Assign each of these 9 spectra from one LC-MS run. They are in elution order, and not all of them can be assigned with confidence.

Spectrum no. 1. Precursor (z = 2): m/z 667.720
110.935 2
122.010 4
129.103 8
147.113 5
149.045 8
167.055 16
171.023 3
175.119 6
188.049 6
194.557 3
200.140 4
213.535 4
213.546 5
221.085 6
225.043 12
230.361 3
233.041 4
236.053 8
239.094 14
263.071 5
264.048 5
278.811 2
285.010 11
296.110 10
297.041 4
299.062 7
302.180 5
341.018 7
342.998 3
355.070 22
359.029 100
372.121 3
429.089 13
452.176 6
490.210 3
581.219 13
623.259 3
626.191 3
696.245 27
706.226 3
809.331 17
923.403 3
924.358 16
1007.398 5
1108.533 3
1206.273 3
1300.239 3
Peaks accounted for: 175.119 is y1, 236.053 is a2, 264.048 is b2, 452.176 is y3, 581.219 is y4, 696.245 is y5, 809.331 is y6, 924.358 is y7, 1007.398 is y8-CH4SO
Peptide call: NC[Methylthio]M[Oxidation]DIDEC[Methylthio]QR
Match confidence: very high, 99%
Chemical formula: C47H79N15O20S5
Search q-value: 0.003

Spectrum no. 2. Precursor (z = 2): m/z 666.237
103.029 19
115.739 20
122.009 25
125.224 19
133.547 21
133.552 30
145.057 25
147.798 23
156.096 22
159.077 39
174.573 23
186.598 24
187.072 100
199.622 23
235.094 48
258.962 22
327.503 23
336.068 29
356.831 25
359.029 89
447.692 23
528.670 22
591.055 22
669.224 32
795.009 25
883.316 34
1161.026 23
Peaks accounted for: 159.077 is a2, 187.072 is b2, 336.068 is b3, 669.224 is y5, 883.316 is y7
Peptide call: GEC[Methylthio]IDVDEC[Methylthio]EK
Match confidence: high, 90%
Chemical formula: C50H82N12O22S4
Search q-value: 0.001

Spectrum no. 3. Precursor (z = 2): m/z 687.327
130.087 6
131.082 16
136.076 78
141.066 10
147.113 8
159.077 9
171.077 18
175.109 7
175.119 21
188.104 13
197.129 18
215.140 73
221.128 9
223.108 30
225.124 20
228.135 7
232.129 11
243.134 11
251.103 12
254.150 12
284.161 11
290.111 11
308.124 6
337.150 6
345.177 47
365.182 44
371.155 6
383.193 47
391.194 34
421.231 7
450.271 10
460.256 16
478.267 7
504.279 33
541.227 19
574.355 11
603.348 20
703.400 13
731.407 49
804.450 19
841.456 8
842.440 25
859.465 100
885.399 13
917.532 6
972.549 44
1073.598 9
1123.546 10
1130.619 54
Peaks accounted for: 130.087 is y1-NH3, 136.076 is immonium Y, 147.113 is y1, 223.108 is a2, 251.103 is b2, 290.111 is b3-H2O, 308.124 is b3, 574.355 is y5, 703.400 is y6, 804.450 is y7, 917.532 is y8, 1123.546 is y10
Peptide call: YSGC[Methylthio]LTESNLIK
Match confidence: very high, 99%
Chemical formula: C58H96N14O20S2
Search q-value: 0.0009
Probably mixed in: ELGTIQQVISER (2+), giving 175.119 is y1, 243.134 is b2, 391.194 is y3, 504.279 is y4, 603.348 is y5, 731.407 is y6, 859.465 is y7, 972.549 is y8, 1073.598 is y9, 1130.619 is y10

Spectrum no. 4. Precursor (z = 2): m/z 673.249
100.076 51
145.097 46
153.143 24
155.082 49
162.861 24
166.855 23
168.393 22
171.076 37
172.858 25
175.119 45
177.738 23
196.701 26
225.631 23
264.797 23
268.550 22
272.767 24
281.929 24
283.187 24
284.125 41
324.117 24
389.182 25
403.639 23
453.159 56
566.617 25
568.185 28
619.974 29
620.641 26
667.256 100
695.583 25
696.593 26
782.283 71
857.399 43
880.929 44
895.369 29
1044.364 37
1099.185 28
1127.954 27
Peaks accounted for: 145.097 is a2, 155.082 is b2-H2O, 175.119 is y1, 284.125 is b3-H2O, 324.117 is y2, 453.159 is y3, 568.185 is y4, 667.256 is y5, 782.283 is y6, 895.369 is y7, 1044.364 is y8
Peptide call: ATEC[Methylthio]LDVDEC[Methylthio]R
Match confidence: very high, 99%
Chemical formula: C50H84N14O21S4
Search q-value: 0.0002

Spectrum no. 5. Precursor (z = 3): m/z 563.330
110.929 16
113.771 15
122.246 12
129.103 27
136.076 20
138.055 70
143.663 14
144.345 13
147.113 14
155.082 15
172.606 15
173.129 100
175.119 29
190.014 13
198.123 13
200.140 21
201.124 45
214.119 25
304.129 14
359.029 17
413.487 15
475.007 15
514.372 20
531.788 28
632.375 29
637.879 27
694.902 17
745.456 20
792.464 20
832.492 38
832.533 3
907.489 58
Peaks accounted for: 173.129 is a2, 175.119 is y1, 201.124 is b2, 214.119 is int VN, 632.375 is y6, 637.879 is y13++, 694.902 is y14++, 745.456 is y7, 792.464 is y16-NH3++, 832.492 is y8
Peptide call: SLVNLGGSKSISISVAR
Match confidence: high, 90%
Chemical formula: C72H130N22O24
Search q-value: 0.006

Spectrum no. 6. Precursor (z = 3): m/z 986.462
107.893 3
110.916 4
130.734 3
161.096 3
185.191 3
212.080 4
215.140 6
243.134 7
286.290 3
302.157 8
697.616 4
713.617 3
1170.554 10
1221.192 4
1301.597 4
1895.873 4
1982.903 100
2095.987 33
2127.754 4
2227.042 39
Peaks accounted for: 215.140 is a2, 243.134 is b2, 1170.554 is y21++, 1982.903 is y18, 2095.987 is y19, 2227.042 is y20
Peptide call: LENNM[Oxidation]LMLPSVRPEDAGTYVC[Methylthio]TATNR
Match confidence: low, 55%

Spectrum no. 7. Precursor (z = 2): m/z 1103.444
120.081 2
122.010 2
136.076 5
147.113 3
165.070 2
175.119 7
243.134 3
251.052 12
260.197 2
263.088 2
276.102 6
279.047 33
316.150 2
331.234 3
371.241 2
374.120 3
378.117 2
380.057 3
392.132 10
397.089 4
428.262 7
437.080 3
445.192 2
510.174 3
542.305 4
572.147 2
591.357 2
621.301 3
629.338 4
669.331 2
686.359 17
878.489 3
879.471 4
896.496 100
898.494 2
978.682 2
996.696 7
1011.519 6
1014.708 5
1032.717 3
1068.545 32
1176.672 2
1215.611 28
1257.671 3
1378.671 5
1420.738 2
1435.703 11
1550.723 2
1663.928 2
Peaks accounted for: 120.081 is immonium F, 122.010 is a1, 136.076 is immonium Y, 175.119 is y1, 243.134 is int EL, 251.052 is a2, 263.088 is int LC[Methylthio], 279.047 is b2, 371.241 is y3, 374.120 is b3-H2O, 378.117 is int LC[Methylthio]D, 380.057 is int C[Methylthio]DD, 392.132 is b3, 428.262 is y4, 437.080 is int C[Methylthio]DDG, 542.305 is y5, 629.338 is y6, 669.331 is y7-NH3, 686.359 is y7, 878.489 is y9-H2O, 879.471 is y9-NH3, 896.496 is y9, 1011.519 is y10, 1068.545 is y11, 1215.611 is y12, 1378.671 is y13, 1435.703 is y14, 1550.723 is y15
Peptide call: C[Methylthio]ELC[Methylthio]DDGYFGDPLGSNGPVR
Match confidence: very high, 99%
Chemical formula: C91H136N24O32S4
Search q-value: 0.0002
Probably mixed in: SDLEM[Oxidation]QYETLQEELM[Oxidation]ALK (2+), giving 147.113 is y1, 260.197 is y2, 316.150 is b3, 331.234 is y3, 445.192 is b4, 591.357 is y5

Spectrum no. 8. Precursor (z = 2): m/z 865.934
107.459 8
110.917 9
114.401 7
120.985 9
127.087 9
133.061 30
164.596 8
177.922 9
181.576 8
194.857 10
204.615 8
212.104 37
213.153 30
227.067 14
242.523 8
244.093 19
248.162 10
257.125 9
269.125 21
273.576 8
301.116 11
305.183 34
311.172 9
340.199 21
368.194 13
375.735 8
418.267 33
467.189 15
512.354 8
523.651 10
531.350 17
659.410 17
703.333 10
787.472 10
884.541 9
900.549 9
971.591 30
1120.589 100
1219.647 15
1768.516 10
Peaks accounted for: 212.104 is int PN, 227.067 is b2-NH3, 244.093 is b2, 248.162 is y2, 257.125 is int QQ, 269.125 is int GPN, 301.116 is b3, 305.183 is y3, 311.172 is int PNV, 368.194 is int GPNV, 418.267 is y4, 531.350 is y5, 659.410 is y6, 787.472 is y7, 900.549 is y8, 971.591 is y9, 1120.589 is y10, 1219.647 is y11
Peptide call: DQGPNVC[Methylthio]ALQQILGTK
Match confidence: very high, 99%
Chemical formula: C72H123N21O24S2
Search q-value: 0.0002

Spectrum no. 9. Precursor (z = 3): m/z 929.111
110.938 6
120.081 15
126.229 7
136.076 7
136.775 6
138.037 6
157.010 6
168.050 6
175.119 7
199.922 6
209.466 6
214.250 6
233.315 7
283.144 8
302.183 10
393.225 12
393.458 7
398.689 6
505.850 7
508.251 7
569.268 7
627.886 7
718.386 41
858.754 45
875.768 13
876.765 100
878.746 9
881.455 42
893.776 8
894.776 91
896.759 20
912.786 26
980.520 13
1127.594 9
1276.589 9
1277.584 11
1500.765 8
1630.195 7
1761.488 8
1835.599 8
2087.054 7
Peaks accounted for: 120.081 is immonium F, 136.076 is immonium Y, 175.119 is y1, 283.144 is a2, 393.225 is y3, 508.251 is y4, 718.386 is y6, 881.455 is y7, 980.520 is y8, 1127.594 is y9, 1276.589 is y10, 1277.584 is y10 M+1
Peptide call: YFAGNLASGGAAGATSLC[Methylthio]FVYPLDFAR
Match confidence: high, 90%
Chemical formula: C127H185N31O36S2
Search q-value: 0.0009

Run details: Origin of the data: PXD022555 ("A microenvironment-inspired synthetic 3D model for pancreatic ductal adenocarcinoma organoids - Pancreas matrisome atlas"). The sample analysed here came from Mus musculus. The peptides result from digestion with trypsin. The spectra were recorded on Q Exactive HF-X.